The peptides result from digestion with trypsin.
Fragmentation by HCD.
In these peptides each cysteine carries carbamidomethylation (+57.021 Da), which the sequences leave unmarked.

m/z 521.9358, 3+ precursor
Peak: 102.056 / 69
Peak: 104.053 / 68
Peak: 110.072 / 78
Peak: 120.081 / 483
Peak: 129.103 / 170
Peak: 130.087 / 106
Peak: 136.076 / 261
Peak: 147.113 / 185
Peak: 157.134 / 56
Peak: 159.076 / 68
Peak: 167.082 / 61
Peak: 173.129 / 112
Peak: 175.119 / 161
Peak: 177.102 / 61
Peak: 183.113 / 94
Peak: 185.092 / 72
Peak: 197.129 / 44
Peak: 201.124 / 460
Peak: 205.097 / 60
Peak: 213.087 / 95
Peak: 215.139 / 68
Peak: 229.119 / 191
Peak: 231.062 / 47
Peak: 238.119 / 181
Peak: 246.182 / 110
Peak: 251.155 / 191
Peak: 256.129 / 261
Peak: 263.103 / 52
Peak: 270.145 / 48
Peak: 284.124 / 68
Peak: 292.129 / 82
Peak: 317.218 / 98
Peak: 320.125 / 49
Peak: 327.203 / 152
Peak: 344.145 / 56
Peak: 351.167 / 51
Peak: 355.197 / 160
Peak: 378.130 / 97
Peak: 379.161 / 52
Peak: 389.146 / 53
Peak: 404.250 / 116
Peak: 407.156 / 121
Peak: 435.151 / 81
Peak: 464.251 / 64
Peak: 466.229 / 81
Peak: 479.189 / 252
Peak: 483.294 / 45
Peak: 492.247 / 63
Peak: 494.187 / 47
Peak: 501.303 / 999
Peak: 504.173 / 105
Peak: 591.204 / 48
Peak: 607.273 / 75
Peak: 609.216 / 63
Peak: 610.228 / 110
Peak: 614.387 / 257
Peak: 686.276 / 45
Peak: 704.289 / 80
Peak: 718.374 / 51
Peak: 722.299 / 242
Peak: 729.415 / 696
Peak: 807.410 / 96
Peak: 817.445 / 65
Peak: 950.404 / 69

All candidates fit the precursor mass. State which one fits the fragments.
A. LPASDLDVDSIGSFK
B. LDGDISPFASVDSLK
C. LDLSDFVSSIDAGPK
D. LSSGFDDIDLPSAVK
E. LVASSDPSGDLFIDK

Option D, LSSGFDDIDLPSAVK.

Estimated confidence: confident, 99%
Fragment assignments: y1 (147.113), y2 (246.182), y3 (317.218), y4 (404.250), y5 (501.303), y5²⁺ (251.155), y6 (614.387), y7 (729.415), b2 (201.124), b5 (492.247), b6 (607.273), b7 (722.299), b9 (950.404), y1-H2O (129.103), y1-NH3 (130.087), y5-H2O (483.294), b2-H2O (183.113), b3-H2O (270.145), b7-H2O (704.289), a2 (173.129), a5 (464.251), internal SA (159.076), internal PS-H2O (167.082), internal GF-CO (177.102), internal PS (185.092), internal GF (205.097), internal DI (229.119), internal DD (231.062), internal PSA-H2O (238.119), internal PSA (256.129), internal FD (263.103), internal SGF (292.129), internal GFD (320.125), internal DDI (344.145), internal PSAV (355.197), internal FDD (378.130), internal SSGF (379.161), internal SGFD (407.156), internal GFDD (435.151), F immonium (120.081)